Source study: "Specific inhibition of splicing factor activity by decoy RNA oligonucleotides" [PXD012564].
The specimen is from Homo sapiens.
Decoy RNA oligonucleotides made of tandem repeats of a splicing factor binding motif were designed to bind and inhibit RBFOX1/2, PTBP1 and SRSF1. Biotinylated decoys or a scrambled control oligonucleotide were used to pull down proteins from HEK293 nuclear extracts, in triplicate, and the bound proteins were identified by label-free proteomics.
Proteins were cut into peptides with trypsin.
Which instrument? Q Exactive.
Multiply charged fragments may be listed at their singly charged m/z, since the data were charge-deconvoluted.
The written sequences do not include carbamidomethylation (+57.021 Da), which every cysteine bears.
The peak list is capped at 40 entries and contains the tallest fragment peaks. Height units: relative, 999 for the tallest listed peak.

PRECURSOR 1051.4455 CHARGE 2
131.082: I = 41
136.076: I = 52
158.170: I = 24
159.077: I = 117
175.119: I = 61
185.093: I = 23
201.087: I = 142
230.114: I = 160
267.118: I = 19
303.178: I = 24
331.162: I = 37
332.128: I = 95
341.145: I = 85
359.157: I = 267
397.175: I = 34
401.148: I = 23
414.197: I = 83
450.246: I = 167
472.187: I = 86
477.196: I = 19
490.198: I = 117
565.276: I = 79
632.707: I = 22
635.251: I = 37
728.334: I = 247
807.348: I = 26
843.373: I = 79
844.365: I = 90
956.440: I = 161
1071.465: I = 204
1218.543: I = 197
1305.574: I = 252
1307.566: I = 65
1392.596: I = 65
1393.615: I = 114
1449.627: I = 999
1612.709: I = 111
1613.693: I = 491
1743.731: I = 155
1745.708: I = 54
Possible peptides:
* SAAEMYGSSFDLDYDFQR (99%)
Formula: C92H128N22O33S
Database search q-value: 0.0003
Protein match: Isoform C1 of Heterogeneous nuclear ribonucleoproteins C1/C2 (HNRNPC, P07910-2)
Organism: Homo sapiens
Residues whose order the peaks leave open: S1-A2, L12-D13
Assigned peaks: 175.119 = y1, 303.178 = y2, 450.246 = y3, 565.276 = y4, 728.334 = y5, 956.440 = y7, 1071.465 = y8, 1218.543 = y9, 1305.574 = y10, 1392.596 = y11, 1449.627 = y12, 1743.731 = y14, 159.077 = b2, 230.114 = b3, 359.157 = b4, 490.198 = b5, 341.145 = b4-H2O, 472.187 = b5-H2O, 635.251 = b6-H2O, 131.082 = a2, 331.162 = a4, 201.087 = int(AE), 332.128 = int(AEM), 136.076 = imm. Y